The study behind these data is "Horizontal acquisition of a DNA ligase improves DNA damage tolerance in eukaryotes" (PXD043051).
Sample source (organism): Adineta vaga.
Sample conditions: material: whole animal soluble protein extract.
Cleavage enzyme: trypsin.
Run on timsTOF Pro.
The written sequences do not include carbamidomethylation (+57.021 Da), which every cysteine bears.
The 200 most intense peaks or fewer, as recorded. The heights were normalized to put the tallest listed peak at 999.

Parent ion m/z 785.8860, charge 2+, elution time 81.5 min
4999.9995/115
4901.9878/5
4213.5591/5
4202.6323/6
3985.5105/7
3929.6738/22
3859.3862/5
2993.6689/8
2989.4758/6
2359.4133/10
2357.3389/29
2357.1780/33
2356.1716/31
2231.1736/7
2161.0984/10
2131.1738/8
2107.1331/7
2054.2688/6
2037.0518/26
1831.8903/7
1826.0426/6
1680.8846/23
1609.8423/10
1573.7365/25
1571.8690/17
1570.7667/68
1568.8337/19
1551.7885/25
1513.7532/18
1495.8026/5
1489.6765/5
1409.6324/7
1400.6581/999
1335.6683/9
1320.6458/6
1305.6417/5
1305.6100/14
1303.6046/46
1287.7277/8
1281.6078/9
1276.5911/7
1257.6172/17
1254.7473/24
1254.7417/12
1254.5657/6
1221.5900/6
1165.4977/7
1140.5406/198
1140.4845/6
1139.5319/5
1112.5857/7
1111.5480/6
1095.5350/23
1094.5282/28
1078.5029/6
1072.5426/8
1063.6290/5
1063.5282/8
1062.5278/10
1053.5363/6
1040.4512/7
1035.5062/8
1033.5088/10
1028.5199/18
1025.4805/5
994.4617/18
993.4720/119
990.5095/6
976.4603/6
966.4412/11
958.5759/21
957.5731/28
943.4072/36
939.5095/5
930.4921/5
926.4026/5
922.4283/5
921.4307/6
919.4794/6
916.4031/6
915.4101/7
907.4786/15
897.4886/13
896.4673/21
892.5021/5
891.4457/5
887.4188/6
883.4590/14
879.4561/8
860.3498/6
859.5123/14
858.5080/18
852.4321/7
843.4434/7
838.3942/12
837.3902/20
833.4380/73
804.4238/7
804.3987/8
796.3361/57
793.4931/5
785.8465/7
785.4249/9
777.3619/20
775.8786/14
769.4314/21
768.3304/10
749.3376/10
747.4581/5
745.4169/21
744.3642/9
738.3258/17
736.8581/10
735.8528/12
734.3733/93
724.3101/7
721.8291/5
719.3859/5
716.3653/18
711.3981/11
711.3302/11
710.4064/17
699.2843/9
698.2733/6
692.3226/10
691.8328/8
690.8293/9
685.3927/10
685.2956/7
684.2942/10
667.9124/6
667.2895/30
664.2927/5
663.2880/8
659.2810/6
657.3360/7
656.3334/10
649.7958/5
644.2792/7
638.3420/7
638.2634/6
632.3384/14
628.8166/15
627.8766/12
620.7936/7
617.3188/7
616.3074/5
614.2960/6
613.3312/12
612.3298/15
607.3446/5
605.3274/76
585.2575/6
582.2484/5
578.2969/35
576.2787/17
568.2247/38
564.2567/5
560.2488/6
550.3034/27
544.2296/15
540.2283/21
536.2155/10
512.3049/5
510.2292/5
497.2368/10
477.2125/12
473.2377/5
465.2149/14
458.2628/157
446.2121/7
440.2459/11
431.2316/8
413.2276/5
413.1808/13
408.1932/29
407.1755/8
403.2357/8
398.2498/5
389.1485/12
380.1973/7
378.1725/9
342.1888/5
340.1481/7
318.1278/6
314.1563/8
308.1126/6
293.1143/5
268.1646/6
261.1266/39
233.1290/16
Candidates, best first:
* GLPYFCVEFPVDK (confident, 99%)
Mods: only the fixed ones | Chemical formula: C75H107N15O20S | Share of listed intensity explained: 56% | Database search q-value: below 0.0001 | Observed mass: 1569.757 Da
Fragment assignments: 268.1646: b3, 389.1485: internal CVE, 403.2357: a4, 407.1755: internal FCV, 408.1932: internal PYF, 431.2316: b4, 440.2459: y4-H2O, 458.2628: y4, 473.2377: internal VEFP, 497.2368: y8 2+, 536.2155: internal FCVE, 550.3034: a5, 568.2247: internal PYFC, 578.2969: b5, 605.3274: y5, 667.2895: internal PYFCV, 692.3226: y11-NH3 2+, 716.3653: y6-H2O, 734.3733: y6, 738.3258: b6, 777.3619: precursor-NH3 2+, 796.3361: internal PYFCVE, 833.4380: y7, 837.3902: b7, 838.3942: b7 13C, 966.4412: b8, 993.4720: y8, 1140.5406: y9, 1303.6046: y10, 1400.6581: y11, 1513.7532: y12, 1570.7667: precursor